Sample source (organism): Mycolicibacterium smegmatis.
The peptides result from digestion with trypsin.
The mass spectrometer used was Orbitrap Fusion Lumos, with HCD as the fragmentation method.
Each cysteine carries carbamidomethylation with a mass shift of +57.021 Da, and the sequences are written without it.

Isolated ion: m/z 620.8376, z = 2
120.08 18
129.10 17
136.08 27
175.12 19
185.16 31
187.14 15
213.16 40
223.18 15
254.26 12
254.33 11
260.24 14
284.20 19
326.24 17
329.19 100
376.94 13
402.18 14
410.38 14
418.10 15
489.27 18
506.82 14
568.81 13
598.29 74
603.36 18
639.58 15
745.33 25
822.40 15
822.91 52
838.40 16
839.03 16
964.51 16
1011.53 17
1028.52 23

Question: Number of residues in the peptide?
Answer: Residues: 12.

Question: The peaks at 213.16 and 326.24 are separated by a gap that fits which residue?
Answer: A residue mass of 113.08, that of leucine or isoleucine (L/I), matches the observed gap of 113.08.

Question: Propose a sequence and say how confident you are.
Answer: IVLAVM[Oxidation]PGDPGR (confidence 0.99)

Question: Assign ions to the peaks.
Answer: y1+ = 175.12; a2+ = 185.16; b2+ = 213.16; int VLA = 284.20; b3+ = 326.24; y3+ = 329.19; y6+ = 598.29; y7+ = 745.33; y10+ = 1028.52

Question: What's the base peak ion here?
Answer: Assignment for m/z 329.19: y3+, i.e. the last 3 residues (PGR), charge 1+.